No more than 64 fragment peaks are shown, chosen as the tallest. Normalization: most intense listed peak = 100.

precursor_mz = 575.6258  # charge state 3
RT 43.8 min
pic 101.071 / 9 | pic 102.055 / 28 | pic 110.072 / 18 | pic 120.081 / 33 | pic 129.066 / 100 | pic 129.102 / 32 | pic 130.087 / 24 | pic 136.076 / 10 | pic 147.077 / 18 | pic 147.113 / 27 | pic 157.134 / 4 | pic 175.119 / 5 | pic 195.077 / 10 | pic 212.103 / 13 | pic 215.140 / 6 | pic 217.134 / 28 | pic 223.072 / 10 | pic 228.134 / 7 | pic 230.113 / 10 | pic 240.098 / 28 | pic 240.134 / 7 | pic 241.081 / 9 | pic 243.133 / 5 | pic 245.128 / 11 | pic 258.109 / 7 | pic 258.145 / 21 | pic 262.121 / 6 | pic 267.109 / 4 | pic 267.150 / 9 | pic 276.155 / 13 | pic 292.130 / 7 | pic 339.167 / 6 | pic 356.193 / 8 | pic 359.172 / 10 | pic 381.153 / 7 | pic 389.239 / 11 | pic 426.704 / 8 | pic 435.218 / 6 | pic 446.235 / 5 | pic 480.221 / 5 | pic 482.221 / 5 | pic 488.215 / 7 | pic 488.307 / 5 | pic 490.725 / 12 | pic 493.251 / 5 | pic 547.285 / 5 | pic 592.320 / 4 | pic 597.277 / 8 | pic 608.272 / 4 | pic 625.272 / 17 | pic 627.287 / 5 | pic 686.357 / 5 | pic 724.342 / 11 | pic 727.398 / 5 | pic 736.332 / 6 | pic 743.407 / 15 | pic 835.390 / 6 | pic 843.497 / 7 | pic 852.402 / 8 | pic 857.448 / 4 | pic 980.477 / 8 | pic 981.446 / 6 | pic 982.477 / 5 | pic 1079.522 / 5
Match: EQPFNEHVQQVLEK (99%)
PTMs: none | Chemical formula: C76H117N21O25 | Monoisotopic mass: 1723.8529 Da | Matched intensity: 49% | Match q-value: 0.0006 | Protein: N(Alpha)-acetyltransferase 15/16, isoform A (Naa15-16, Q9VWI2) | Residues: 730-743
What each peak is: imm Q (101.071), a1 (102.055), imm H (110.072), imm F (120.081), y1-H2O (129.102), y1-NH3 (130.087), y1 (147.113), a2 (230.113), b2-H2O (240.098), b2-NH3 (241.081), b2 (258.109), y2-H2O (258.145), y2 (276.155), int. VQQ (356.193), int. PFN (359.172), int. NEH (381.153), y3 (389.239), int. NEHV (480.221), b8-H2O++ (482.221), int. PFNE (488.215), y4 (488.307), int. HVQQ (493.251), int. PFNEH (625.272), int. PFNEHV (724.342), y6-NH3 (727.398), y7 (843.497), b8 (981.446)

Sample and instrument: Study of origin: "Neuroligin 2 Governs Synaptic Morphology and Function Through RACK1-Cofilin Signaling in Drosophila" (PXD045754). organism=Drosophila melanogaster. Conditions of this sample: extract: affinity pull-down. The protein sample was treated with trypsin for digestion. Note that the data were acquired on Q Exactive with HCD fragmentation.